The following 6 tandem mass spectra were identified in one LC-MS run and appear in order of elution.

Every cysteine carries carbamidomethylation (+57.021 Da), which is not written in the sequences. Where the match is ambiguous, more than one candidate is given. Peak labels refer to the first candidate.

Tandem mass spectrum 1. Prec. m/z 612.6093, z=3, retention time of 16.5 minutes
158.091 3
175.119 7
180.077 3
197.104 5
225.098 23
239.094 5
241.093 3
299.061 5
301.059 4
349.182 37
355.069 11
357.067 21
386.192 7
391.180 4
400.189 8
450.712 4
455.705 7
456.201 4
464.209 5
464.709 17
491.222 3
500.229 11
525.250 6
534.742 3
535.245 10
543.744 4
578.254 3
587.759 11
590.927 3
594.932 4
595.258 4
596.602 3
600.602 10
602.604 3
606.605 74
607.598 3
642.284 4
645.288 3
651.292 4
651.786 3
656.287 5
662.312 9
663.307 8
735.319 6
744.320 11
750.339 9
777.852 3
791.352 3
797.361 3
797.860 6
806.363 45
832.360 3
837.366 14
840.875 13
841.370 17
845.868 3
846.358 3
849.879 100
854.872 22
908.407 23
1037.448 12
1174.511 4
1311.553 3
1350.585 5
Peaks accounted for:
175.12,y1 +R
349.18,y3 +SS
464.21,y4 +D
535.25,y5 +A
663.31,y6 +Q
750.34,y7 +S
837.37,y8 +S
908.41,y9 +A
1037.45,y10 +E
1174.51,y11 +H
587.76,y11^2+
1311.55,y12 +H
656.29,y12^2+
777.85,y14^2+ +SR
806.36,y15^2+ +G
849.88,y16^2+ +S
225.10,b2 +HS
525.25,b5 +GSR
662.31,b6 +H
400.19,b7^2+ +H
464.71,b8^2+ +E
500.23,b9^2+ +A
543.74,b10^2+ +S
651.29,b12^2+ +SQ
744.32,b14^2+ +AD
158.09,y1-NH3
797.36,y15-H2O^2+
840.88,y16-H2O^2+
841.37,y16-NH3^2+
645.29,b6-NH3
391.18,b7-H2O^2+
455.71,b8-H2O^2+
456.20,b8-NH3^2+
491.22,b9-H2O^2+
534.74,b10-H2O^2+
578.25,b11-H2O^2+
642.28,b12-H2O^2+
735.32,b14-H2O^2+
197.10,a2
606.61,precursor-H2O^3+
797.86,y15-H2O^2+ M+1
Ranking:
  HSGSRHHEASSQADSSR (confidence 99%)
Mods: none; Explained intensity: 80%; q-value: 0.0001; Source protein: Filaggrin (FLG, P20930); Taxon: Homo sapiens

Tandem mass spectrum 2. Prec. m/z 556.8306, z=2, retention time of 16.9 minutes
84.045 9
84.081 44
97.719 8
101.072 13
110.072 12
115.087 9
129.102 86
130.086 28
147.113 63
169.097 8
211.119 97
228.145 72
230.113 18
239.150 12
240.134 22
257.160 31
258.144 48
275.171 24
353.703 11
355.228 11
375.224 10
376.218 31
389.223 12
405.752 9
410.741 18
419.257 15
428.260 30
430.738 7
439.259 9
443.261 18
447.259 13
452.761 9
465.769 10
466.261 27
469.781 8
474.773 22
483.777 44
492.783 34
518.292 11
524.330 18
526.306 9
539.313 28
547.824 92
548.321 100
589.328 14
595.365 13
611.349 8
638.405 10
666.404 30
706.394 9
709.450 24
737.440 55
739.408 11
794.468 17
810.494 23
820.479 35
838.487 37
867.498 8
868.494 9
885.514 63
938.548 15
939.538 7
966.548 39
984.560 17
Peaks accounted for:
147.11,y1 +K
275.17,y2 +Q
376.22,y3 +T
447.26,y4 +A
518.29,y5 +A
589.33,y6 +A
885.51,y9 +PAK
443.26,y9^2+
228.15,b2 +AR
524.33,b5 +PAK
595.37,b6 +A
666.40,b7 +A
737.44,b8 +A
838.49,b9 +T
966.55,b10 +Q
483.78,b10^2+
129.10,y1-H2O
130.09,y1-NH3
257.16,y2-H2O
258.14,y2-NH3
867.50,y9-H2O
868.49,y9-NH3
211.12,b2-NH3
820.48,b9-H2O
410.74,b9-H2O^2+
474.77,b10-H2O^2+
638.41,a7
709.45,a8
810.49,a9
938.55,a10
547.82,precursor-H2O^2+
548.32,precursor-NH3^2+
169.10,PA internal
230.11,TQ internal
84.05,immonium Q-NH3
84.08,immonium K-NH3
101.07,immonium Q
Ranking:
  ARPAKAAATQK (confidence 99%)
Mods: none; Explained intensity: 78%; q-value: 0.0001; Source protein: Fibrinogen beta chain (FGB, P02675); Taxon: Homo sapiens

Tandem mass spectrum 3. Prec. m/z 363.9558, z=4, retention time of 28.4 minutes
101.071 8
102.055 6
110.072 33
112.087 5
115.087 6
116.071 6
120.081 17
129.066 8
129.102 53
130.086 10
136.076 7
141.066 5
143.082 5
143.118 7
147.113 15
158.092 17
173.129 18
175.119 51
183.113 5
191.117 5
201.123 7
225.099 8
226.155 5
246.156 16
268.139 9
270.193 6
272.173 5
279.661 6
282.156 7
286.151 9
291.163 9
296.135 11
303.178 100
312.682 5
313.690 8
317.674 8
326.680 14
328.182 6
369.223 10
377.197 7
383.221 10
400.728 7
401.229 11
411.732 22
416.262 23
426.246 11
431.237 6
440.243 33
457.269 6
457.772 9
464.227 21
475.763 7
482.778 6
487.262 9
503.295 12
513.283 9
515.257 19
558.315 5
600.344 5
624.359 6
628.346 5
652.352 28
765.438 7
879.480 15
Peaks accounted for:
175.12,y1 +R
246.16,y2 +A
303.18,y3 +G
416.26,y4 +L
503.30,y5 +S
401.23,y9^2+
270.19,b2 +LR
291.16,b5^2+ +HSS
652.35,b6 +A
326.68,b6^2+
765.44,b7 +L
383.22,b7^2+
411.73,b8^2+ +G
879.48,b9 +G
440.24,b9^2+
475.76,b10^2+ +A
158.09,y1-NH3
286.15,y3-NH3
282.16,b5-H2O^2+
317.67,b6-H2O^2+
431.24,b9-H2O^2+
624.36,a6
101.07,GA-CO internal
129.07,GA internal
173.13,SL-CO internal
183.11,SL-H2O internal
201.12,SL internal
225.10,HS internal
110.07,immonium H
112.09,immonium R-NH3
Ranking:
  LRHSSALGGASLGAR (confidence 99%)
Mods: none; Explained intensity: 61%; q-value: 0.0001; Source protein: N-acetyl-D-glucosamine kinase (NAGK, Q9UJ70); Taxon: Homo sapiens

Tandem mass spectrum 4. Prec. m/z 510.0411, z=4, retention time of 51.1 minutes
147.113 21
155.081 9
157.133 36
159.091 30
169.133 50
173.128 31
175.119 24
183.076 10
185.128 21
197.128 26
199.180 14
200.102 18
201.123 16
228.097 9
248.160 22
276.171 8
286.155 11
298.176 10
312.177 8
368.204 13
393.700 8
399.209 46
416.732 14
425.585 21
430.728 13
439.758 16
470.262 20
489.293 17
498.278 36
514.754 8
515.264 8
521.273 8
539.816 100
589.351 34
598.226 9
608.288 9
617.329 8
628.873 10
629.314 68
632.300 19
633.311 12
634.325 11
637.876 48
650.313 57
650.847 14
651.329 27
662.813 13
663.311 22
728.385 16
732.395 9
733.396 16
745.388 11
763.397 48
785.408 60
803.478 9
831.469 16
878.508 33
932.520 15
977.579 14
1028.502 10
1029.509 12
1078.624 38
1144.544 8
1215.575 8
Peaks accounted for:
147.11,y1 +K
248.16,y2 +T
878.51,y7
439.76,y7^2+
977.58,y8 +V
489.29,y8^2+
1078.62,y9 +T
539.82,y9^2+
589.35,y10^2+ +V
637.88,y11^2+ +P
425.59,y11^3+
521.27,b5
650.31,b6 +E
763.40,b7 +I
430.73,b8^2+ +P
628.87,y11-H2O^2+
228.10,b3-H2O
632.30,b6-H2O
745.39,b7-H2O
298.18,PVT internal
Ranking:
  GSTFKEIPVTVYRPTLTK (confidence 99%)
Mods: none; Explained intensity: 40%; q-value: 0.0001; Source protein: Isoform 3 of Periostin (POSTN, Q15063-3); Taxon: Homo sapiens

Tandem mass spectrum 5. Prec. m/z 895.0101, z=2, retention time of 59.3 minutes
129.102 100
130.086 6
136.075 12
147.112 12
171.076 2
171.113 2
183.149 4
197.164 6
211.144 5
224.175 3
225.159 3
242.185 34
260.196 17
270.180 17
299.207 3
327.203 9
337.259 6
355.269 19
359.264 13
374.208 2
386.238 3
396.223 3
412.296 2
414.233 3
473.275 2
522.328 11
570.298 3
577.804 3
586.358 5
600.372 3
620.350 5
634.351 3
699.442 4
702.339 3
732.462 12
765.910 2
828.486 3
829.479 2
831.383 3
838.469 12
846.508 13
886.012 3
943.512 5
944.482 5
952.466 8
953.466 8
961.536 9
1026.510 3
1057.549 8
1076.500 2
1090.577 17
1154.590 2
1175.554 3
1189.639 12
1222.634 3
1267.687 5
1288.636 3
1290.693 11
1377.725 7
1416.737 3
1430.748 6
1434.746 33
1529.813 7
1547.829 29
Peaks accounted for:
147.11,y1 +K
260.20,y2 +L
359.26,y3 +V
522.33,y4 +Y
732.46,y6 +PL
846.51,y7 +N
961.54,y8 +D
1090.58,y9 +E
1189.64,y10 +V
1290.69,y11 +T
1377.73,y12 +S
1434.75,y13 +G
1547.83,y14 +I
838.47,y15^2+ +K
242.19,b2 +IK
355.27,b3 +I
412.30,b4 +G
600.37,b6 +ST
699.44,b7 +V
828.49,b8 +E
943.51,b9 +D
1057.55,b10 +N
1154.59,b11 +P
577.80,b11^2+
1267.69,b12 +L
634.35,b12^2+
1430.75,b13 +Y
1529.81,b14 +V
129.10,y1-H2O
130.09,y1-NH3
829.48,y7-NH3
1416.74,y13-H2O
765.91,y14-NH3^2+
224.18,b2-H2O
225.16,b2-NH3
337.26,b3-H2O
886.01,precursor-H2O^2+
171.11,IG internal
183.15,PL-CO internal
211.14,PL internal
299.21,KIG internal
374.21,PLY internal
386.24,KIGS internal
473.28,PLYV internal
586.36,PLYVL internal
136.08,immonium Y
Ranking:
  IKIGSTVEDNPLYVLK (confidence 99%)
Mods: none; Explained intensity: 84%; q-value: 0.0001; Source protein: Mast cell carboxypeptidase A (CPA3, P15088); Taxon: Homo sapiens

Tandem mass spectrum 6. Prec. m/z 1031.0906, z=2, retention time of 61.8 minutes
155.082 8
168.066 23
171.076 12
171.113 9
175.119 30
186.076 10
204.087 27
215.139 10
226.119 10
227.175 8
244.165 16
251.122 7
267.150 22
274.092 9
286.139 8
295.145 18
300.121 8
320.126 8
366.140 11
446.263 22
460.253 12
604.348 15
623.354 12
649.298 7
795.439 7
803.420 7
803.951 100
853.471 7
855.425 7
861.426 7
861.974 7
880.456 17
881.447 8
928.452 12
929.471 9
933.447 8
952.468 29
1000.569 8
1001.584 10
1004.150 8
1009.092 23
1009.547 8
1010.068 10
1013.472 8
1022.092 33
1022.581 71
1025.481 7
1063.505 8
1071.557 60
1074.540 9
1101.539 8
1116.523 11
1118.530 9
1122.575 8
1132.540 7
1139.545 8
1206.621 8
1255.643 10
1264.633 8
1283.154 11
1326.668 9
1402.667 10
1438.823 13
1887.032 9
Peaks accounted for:
175.12,y1 +R
623.35,y5
880.46,y7 +QE
1122.58,y9 +LE
803.95,y13^2+
227.18,b2 +IL
1438.82,b12
1887.03,b16
795.44,y13-NH3^2+
1022.09,precursor-H2O^2+
1022.58,precursor-NH3^2+
Ranking:
  ILLDVKTRLEQEIATYR (confidence 90%)
Mods: none; Explained intensity: 33%; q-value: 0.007

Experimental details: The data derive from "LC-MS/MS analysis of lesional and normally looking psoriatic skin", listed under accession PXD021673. The sample comes from Homo sapiens. Sample details: material: healthy skin; clinical group: healthy volunteer. Proteins were subjected to digestion with trypsin. Data were collected with HCD fragmentation on Q Exactive.